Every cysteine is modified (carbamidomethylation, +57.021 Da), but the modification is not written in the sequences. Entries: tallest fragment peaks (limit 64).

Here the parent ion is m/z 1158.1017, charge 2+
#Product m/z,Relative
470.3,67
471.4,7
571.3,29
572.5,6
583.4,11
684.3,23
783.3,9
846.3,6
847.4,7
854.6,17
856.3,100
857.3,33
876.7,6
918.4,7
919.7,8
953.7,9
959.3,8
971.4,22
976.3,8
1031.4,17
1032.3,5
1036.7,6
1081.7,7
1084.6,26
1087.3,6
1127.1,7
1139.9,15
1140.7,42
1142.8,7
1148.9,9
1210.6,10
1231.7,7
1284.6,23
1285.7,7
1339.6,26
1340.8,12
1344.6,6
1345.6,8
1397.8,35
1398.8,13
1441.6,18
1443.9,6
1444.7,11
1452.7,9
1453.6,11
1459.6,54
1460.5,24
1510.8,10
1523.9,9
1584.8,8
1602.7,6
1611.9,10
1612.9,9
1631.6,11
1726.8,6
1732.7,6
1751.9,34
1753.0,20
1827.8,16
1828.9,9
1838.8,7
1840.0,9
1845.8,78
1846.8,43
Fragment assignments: y4 470.3, y5 583.4, y7 856.3, y8 971.4, y9 1084.6, y11 1284.6, y12 1397.8, y13 1510.8, y14 1611.9, y20++ 1036.7, b10 918.4, b11 1031.4, b13 1231.7, b14 1344.6, b15 1459.6, b17 1732.7, b18 1845.8, y16-H2O++ 876.7, y17-H2O 1838.8, y17-NH3 1840.0, b12-H2O 1142.8, b15-H2O 1441.6, b16-NH3 1602.7, b18-H2O 1827.8, parent-H2O++ 1148.9, y4 13C 471.4, y7 13C 857.3, b11 13C 1032.3, y11 13C 1285.7, y12 13C 1398.8, b15 13C 1460.5, y14 13C 1612.9, b18 13C 1846.8
Proposed peptide: KDGSASGTTLLEALDCILPPTR (very high)
Modified residues: only the fixed ones
Elemental formula: C98H167N27O35S
Calculated monoisotopic mass: 2314.1839 Da
Share of listed intensity explained: 64%

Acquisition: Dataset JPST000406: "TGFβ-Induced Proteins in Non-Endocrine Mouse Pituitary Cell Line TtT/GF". Organism: Mus musculus. Recorded for this sample: strain: TtT/GF; material: cultured cells; silac mix: vehicle (light) and SB431542 TGFβ receptor I inhibitor (heavy); fraction: fraction 4. The proteins underwent trypsin digestion. Run on LTQ Orbitrap. Fragment m/z values are accurate only to about 0.5.